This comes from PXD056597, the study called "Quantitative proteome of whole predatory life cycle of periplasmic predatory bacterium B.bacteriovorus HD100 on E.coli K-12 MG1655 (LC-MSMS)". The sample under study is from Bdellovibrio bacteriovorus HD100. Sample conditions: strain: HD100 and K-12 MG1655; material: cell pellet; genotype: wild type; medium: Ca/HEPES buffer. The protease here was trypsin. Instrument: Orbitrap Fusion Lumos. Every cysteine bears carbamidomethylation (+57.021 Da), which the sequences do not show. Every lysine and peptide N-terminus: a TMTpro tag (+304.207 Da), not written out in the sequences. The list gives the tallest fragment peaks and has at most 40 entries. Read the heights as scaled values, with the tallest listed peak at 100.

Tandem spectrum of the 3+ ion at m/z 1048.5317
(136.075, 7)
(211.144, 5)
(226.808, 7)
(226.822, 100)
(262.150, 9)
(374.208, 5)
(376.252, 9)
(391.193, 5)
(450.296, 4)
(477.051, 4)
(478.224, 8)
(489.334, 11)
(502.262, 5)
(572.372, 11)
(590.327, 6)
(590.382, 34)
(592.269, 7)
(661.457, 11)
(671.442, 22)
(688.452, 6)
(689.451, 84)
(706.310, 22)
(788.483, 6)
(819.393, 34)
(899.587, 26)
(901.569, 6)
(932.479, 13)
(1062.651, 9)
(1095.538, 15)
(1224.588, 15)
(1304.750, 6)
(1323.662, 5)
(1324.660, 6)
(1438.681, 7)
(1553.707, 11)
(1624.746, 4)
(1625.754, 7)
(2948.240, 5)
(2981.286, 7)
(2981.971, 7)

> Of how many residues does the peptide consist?
The peptide has 25 residues.

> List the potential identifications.
AITVPIYQNNTADDVEYILNNSESR
ID confidence: very strong, 99%
Competing matches: n/a

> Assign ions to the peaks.
136.075 is Imm-Y | 211.144 is int. PI | 262.150 is y2 | 374.208 is int. PIY | 376.252 is b1 | 391.193 is y3 | 478.224 is y4 | 489.334 is b2 | 502.262 is int. PIYQ | 572.372 is b3-H2O | 590.382 is b3 | 592.269 is y5 | 661.457 is a4 | 671.442 is b4-H2O | 689.451 is b4 | 706.310 is y6 | 819.393 is y7 | 899.587 is b6 | 932.479 is y8 | 1062.651 is b7 | 1095.538 is y9 | 1224.588 is y10 | 1304.750 is b9 | 1323.662 is y11 | 1324.660 is y11 iso1 | 1438.681 is y12 | 1553.707 is y13 | 1624.746 is y14 | 1625.754 is y14 iso1